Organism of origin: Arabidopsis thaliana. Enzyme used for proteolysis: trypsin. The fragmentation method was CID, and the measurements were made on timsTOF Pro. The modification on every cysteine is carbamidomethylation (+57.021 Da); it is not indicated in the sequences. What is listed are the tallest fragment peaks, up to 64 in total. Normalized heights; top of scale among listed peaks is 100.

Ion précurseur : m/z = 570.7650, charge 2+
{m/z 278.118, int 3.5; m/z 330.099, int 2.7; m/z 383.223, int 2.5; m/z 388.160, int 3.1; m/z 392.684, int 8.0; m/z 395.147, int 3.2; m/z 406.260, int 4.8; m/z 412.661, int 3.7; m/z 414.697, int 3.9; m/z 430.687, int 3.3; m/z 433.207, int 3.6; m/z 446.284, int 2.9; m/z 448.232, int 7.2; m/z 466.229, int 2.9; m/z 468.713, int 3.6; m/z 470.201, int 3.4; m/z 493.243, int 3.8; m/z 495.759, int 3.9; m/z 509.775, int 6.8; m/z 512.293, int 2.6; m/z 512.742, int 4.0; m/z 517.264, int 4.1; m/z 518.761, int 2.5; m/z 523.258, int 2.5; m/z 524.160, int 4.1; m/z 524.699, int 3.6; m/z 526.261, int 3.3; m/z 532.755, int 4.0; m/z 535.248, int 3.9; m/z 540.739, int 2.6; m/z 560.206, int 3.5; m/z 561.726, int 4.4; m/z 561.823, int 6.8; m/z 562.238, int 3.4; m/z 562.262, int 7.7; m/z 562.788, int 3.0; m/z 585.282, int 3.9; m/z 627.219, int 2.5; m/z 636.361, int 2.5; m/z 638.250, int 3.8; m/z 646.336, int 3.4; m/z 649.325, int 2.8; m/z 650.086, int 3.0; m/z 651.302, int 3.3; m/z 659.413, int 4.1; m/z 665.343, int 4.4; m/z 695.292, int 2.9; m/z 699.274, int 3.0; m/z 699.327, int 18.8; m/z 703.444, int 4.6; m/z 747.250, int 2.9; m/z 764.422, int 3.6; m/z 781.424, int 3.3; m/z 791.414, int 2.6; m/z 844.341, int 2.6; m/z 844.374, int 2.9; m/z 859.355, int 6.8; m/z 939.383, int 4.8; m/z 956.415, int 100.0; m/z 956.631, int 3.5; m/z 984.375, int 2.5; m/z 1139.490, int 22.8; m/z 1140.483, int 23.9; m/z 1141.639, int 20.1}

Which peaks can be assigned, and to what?
- 470.20: y8-NH3++
- 535.25: y9++
- 562.26: precursor-NH3++
- 585.28: y5
- 699.33: y6
- 859.36: y7
- 939.38: y8-NH3
- 956.42: y8

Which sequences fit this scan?
  ALPCNHEGSR | 99%

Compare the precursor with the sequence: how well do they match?
Referenced to the computed m/z of 570.7644, the error is +1.1 ppm.

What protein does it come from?
Disease resistance protein RPP13 (RPP13, Q9M667), residues 291 to 300; it is shared, with other genes numbering 12.

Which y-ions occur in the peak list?
y5, y6, y7, y8 and y9.